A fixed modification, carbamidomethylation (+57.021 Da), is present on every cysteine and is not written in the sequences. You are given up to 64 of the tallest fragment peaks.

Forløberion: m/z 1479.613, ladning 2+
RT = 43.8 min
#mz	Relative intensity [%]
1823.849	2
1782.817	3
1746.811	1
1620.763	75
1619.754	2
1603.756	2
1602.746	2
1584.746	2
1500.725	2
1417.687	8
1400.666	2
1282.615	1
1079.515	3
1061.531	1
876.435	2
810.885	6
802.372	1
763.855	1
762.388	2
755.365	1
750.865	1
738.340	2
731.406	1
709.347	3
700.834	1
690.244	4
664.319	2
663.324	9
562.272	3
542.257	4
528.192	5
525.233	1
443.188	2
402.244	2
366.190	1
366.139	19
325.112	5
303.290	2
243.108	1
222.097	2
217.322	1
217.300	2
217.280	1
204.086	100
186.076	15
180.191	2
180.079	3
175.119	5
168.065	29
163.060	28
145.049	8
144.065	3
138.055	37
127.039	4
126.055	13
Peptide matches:
- AENQVN(+1540.53)VTCQVR	very likely, 90%
PTMs: an N-glycan of composition HexNAc2Hex7 on N6
Chemical formula: C114H192N22O66S
Theoretical neutral mass: 2957.2065 Da
Backbone bonds with an ion: 7 of 11
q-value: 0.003
Residues whose order the peaks leave open: A1-Q4, Q10-V11
Ions assigned: y1 (175.12), y3 (402.24), y4 (562.27), y5 (663.32), y6 (762.39), y7 (876.44), b4 (443.19), b5 (542.26), b7 (755.37), b5-NH3 (525.23), b7-NH3 (738.34), oxonium HexNAc fragment (138.06), oxonium HexNAc fragment (144.07), oxonium HexNAc-2H2O (168.07), oxonium HexNAc-H2O (186.08), oxonium HexNAc (204.09), oxonium HexHexNAc (366.14), oxonium Hex2HexNAc (528.19), Y0++ (709.35), Y1++ (810.89), Y0 (1417.69), Y1 (1620.76), Y2 (1823.85), internal NQ (243.11)

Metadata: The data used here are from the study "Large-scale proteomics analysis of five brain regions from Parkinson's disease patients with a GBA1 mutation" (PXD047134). Sample species: Homo sapiens. Experimental condition: material: brain tissue; clinical group: idiopathic Parkinson's disease. Protein digestion was performed with trypsin. The measurements used Q Exactive HF as the mass spectrometer and HCD for fragmentation.